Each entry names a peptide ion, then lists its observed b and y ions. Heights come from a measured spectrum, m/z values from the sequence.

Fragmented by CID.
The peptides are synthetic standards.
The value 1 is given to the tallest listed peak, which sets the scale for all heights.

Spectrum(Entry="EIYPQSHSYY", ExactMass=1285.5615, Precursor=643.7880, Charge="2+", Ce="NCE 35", mz_array=[182.081,243.134,345.145,392.667,406.197,432.177,441.193,471.719,522.725,553.251,569.235,579.267,631.309,656.267,784.326,855.400,881.379,942.432,1044.442,1105.495], intensity_array=[0.030,0.090,0.070,0.010,0.080,0.090,0.790,0.020,0.870,0.190,0.050,0.020,0.020,0.100,0.040,0.040,1.000,0.050,0.300,0.170], annotation=["y1","b2","y2","y6^2","b3","y3","y7^2","b8^2","y8^2","b9^2","y4","y9^2","b5","y5","y6","b7","y7","b8","y8","b9"])

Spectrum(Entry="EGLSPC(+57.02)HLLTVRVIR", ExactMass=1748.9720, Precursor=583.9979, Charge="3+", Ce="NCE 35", mz_array=[428.790,484.240,485.332,553.861,633.877,682.403,725.919,782.461], intensity_array=[0.056,0.444,0.111,0.111,0.111,1.000,0.556,0.111], annotation=["y7^2","b5","y8^2","y9^2","y10^2","y11^2","y12^2","y13^2"])

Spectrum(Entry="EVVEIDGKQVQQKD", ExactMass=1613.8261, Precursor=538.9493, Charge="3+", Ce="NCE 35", mz_array=[229.118,262.140,309.166,373.196,390.198,437.243,457.229,465.754,518.257,523.267,579.809,617.325,644.331,685.340,693.865,741.402,745.384], intensity_array=[0.124,0.021,0.021,0.021,0.041,0.010,0.113,0.155,0.113,0.557,0.752,0.041,1.000,0.010,0.330,0.010,0.021], annotation=["b2","y2","y5^2","y6^2","y3","y7^2","b4","y8^2","y4","y9^2","y10^2","y5","y11^2","b6","y12^2","b13^2","y6"])

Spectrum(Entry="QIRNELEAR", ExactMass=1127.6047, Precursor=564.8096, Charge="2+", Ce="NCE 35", mz_array=[175.119,246.156,375.199,398.251,442.235,444.238,477.754,488.283,500.780,512.294,617.325,641.337,731.368,754.421,883.463,954.500], intensity_array=[0.060,0.730,0.030,0.030,0.010,0.020,0.020,0.200,0.040,0.020,0.030,0.160,0.090,0.060,1.000,0.110], annotation=["y1","y2","y3","b3","b7^2","y7^2","b8^2","y4","y8^2","b4","y5","b5","y6","b6","b7","b8"])

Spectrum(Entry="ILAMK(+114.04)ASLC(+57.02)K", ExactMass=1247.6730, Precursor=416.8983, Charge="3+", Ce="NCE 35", mz_array=[227.175,254.133,298.213,307.143,336.199,371.718,410.721,429.253,476.241,507.260,511.760,568.302,578.297], intensity_array=[0.130,0.010,0.030,0.020,0.030,0.010,0.020,0.030,0.050,0.100,1.000,0.160,0.070], annotation=["b2","y4^2","b3","y2","b5^2","b6^2","y6^2","b4","y7^2","y4","y8^2","y9^2","y5"])

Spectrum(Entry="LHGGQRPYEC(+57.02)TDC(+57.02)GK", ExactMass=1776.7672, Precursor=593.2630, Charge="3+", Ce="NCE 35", mz_array=[251.150,308.172,364.165,365.193,707.812,735.809,740.270,764.319,787.827,816.338], intensity_array=[0.150,0.010,0.070,0.010,0.100,0.060,0.010,1.000,0.020,0.020], annotation=["b2","b3","y3","b4","b12^2","y12^2","y6","y13^2","b13^2","b14^2"])

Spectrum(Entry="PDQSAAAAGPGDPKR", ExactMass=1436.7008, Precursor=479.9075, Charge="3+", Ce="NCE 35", mz_array=[175.119,200.637,213.087,258.150,286.661,303.214,335.188,341.146,363.698,399.217,400.267,428.178,434.735,470.254,499.215,505.773,515.294,549.289,570.252,572.315,613.318,632.302,641.289,669.368,670.831,712.326,726.389,769.348,797.426,868.464,939.501,1038.449], intensity_array=[0.100,0.360,0.240,0.010,0.140,0.080,0.990,0.330,0.700,0.450,0.720,0.230,0.370,0.460,0.090,0.410,0.110,0.490,0.290,0.370,1.000,0.010,0.450,0.790,0.850,0.130,0.560,0.140,0.140,0.040,0.020,0.110], annotation=["y1","y3^2","b2","y4^2","y5^2","y2","y6^2","b3","y7^2","y8^2","y3","b4","y9^2","y10^2","b5","y11^2","y4","y12^2","b6","y5","y13^2","b14^2","b7","y6","y14^2","b8","y7","b9","y8","y9","y10","b12"])

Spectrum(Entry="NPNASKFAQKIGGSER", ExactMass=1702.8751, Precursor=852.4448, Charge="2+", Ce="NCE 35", mz_array=[304.162,326.146,391.194,397.183,448.215,484.215,505.237,546.793,610.841,612.310,618.321,628.841,654.357,689.875,746.416,759.378,765.389,795.423,830.416,874.474,945.511,958.474,1086.569,1092.580,1199.653,1220.675,1256.675,1307.707,1313.696,1378.744,1400.728,1492.787,1529.771], intensity_array=[0.010,0.030,0.020,0.090,0.080,0.060,0.570,0.020,0.050,0.090,0.380,0.010,0.110,0.230,0.770,0.100,0.030,1.000,0.130,0.270,0.570,0.100,0.110,0.940,0.180,0.230,0.050,0.340,0.010,0.230,0.010,0.040,0.080], annotation=["y2","b3","y3","b4","y4","b5","y5","y10^2","y11^2","b6","y6","b12^2","y12^2","y13^2","y7","b7","b15^2","y15^2","b8","y8","y9","b9","b10","y10","b11","y11","b12","y12","b13","y13","b14","y14","b15"])

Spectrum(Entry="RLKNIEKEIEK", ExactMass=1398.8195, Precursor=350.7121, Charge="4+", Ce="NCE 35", mz_array=[147.113,171.448,195.123,199.647,209.143,216.131,252.157,256.669,259.145,259.645,270.192,276.155,294.855,296.839,313.211,323.692,334.854,337.870,375.564,377.732,388.213,389.239,398.287,415.247,418.579,441.780,444.755,501.777,506.301,512.330,518.282,562.843,625.414,646.377,754.457,775.420], intensity_array=[0.163,0.054,0.054,0.120,0.022,0.011,0.011,0.065,0.033,0.022,0.293,0.120,0.065,0.043,0.098,0.533,0.163,0.152,0.109,0.076,0.174,0.196,0.500,1.000,0.185,0.522,0.489,0.304,0.043,0.043,0.109,0.076,0.011,0.076,0.022,0.054], annotation=["y1","b4^3","y3^2","b3^2","b5^3","y5^3","b6^3","b4^2","y6^3","y4^2","b2","y2","b7^3","y7^3","b5^2","y5^2","y8^3","b8^3","b9^3","b6^2","y6^2","y3","b3","y10^3","b10^3","b7^2","y7^2","y8^2","b8^2","b4","y4","b9^2","b5","y5","b6","y6"])

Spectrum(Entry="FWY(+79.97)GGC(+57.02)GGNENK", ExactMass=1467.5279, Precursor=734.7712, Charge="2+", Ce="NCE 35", mz_array=[261.156,334.155,390.198,446.683,504.241,561.263,568.197,577.185,618.284,634.206,691.228,778.315,835.336,851.258,892.358,908.280,965.301,1079.344,1135.387,1208.387,1321.467,1322.430], intensity_array=[0.030,0.230,0.030,0.060,0.040,0.080,0.040,0.450,0.170,0.100,0.060,0.110,0.120,0.100,0.680,0.030,0.040,0.030,1.000,0.090,0.050,0.070], annotation=["y2","b2","y3","y9^2","y4","y5","y10^2","b3","y6","b4","b5","y7","y8","b6","y9","b7","b8","b9","y10","b10","y11","b11"])